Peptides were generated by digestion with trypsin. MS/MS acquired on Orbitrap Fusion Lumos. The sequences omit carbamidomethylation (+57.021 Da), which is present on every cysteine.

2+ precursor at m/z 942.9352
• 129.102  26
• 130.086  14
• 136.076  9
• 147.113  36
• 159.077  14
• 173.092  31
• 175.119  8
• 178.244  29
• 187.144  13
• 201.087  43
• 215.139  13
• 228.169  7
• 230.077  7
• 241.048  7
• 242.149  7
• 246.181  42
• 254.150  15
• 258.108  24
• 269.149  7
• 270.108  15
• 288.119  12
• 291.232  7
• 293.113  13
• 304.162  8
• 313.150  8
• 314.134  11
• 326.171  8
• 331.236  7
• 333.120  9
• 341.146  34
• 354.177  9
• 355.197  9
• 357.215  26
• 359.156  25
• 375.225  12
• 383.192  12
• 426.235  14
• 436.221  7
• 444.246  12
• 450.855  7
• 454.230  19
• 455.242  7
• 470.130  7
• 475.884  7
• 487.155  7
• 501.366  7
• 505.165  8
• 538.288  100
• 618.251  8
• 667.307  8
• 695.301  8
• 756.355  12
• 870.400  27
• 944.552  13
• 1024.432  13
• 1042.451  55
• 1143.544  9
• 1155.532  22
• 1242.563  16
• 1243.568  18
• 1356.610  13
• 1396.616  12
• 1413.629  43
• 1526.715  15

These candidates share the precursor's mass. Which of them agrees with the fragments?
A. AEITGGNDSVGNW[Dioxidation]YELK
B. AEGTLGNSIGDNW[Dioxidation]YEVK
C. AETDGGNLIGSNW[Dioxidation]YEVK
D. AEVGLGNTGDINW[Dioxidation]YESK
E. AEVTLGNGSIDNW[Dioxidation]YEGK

B
Tally of matched b and y ions: 5 for A, 15 for B, 7 for C, 2 for D and 2 for E.

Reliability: probable, 90%
Peaks accounted for: y4 = 538.288, y8 = 1042.451, b2 = 201.087, y12 = 1413.629, y2 = 246.181, y1 = 147.113, b4-H2O = 341.146, a2 = 173.092, y6 = 870.400, y1-H2O = 129.102, y3-H2O = 357.215, b4 = 359.156, b3 = 258.108, y9 = 1155.532, b5-H2O = 454.230, y10 isotope = 1243.568, y10 = 1242.563, y13 = 1526.715, int(EGT-H2O) = 270.108, y1-NH3 = 130.086, int(GT) = 159.077, int(TL-CO) = 187.144, y8-H2O = 1024.432, int(TL) = 215.139, y11 = 1356.610, int(YE) = 293.113, y3 = 375.225, y5 = 756.355, int(EGT) = 288.119, imm Y = 136.076, int(NW[Dioxidation]) = 333.120, int(GDNW[Dioxidation]) = 505.165, int(DN) = 230.077, y2-H2O = 228.169